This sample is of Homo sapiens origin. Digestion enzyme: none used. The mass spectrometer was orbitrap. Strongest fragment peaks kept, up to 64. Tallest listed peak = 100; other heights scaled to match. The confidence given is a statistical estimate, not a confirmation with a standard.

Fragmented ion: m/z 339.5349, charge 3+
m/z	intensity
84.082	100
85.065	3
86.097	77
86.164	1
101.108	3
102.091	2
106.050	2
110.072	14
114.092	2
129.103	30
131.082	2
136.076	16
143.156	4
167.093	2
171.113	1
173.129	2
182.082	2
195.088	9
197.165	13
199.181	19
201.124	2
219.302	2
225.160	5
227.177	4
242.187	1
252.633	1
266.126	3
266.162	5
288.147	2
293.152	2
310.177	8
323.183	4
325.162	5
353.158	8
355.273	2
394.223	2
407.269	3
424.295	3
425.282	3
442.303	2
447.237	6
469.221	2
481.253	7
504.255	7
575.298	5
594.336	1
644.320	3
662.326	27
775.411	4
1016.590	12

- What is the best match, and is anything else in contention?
  - KIISAGHKY | 0.99

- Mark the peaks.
  84.082 = imm. K-NH3; 86.097 = imm. L/I; 662.326 = y6; 199.181 = int(II-CO); 136.076 = imm. Y; 110.072 = imm. H; 1016.590 = p; 195.088 = int(GH); 310.177 = y2; 353.158 = int(SAGH); 504.255 = y4; 447.237 = y3; 225.160 = b2-NH3; 266.162 = int(HK); 575.298 = y5; 775.411 = y7; 323.183 = int(GHK); 227.177 = int(II); 266.126 = int(AGH); 424.295 = b4-H2O; 644.320 = y6-H2O; 425.282 = b4-NH3; 101.108 = a1; 394.223 = int(AGHK); 182.082 = y1; 201.124 = int(IS); 288.147 = y5++; 167.093 = int(GH-CO); 173.129 = int(IS-CO); 355.273 = b3; 442.303 = b4; 293.152 = y2-NH3; 252.633 = y4++; 242.187 = b2

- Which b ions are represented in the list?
  b2, b3 and b4.